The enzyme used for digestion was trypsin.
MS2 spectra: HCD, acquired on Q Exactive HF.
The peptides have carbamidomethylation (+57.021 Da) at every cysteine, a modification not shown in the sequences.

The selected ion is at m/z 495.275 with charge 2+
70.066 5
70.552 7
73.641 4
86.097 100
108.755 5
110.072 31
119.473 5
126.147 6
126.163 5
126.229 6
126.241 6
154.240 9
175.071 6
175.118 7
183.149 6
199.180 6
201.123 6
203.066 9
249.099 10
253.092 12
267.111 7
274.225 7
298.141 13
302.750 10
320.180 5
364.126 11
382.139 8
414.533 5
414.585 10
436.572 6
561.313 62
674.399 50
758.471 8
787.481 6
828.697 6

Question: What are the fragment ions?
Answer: 175.12 y1 +R, 561.31 y4 +SWI, 674.40 y5 +L, 787.48 y6 +L, 203.07 b2 +DS, 298.14 b3-H2O, 175.07 a2, 201.12 SL internal, 86.10 immonium L/I

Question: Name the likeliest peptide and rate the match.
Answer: DSLLSWIR - confident, 98%

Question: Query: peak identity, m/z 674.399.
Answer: The peak at m/z 674.399 is the ion y5, which here means the last 5 residues (LSWIR), charge 1+.

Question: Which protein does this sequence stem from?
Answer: Evolutionarily conserved signaling intermediate in Toll pathway, mitochondrial (ECSIT, Q9U6M0), residues 348 to 355.

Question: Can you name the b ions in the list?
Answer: b2.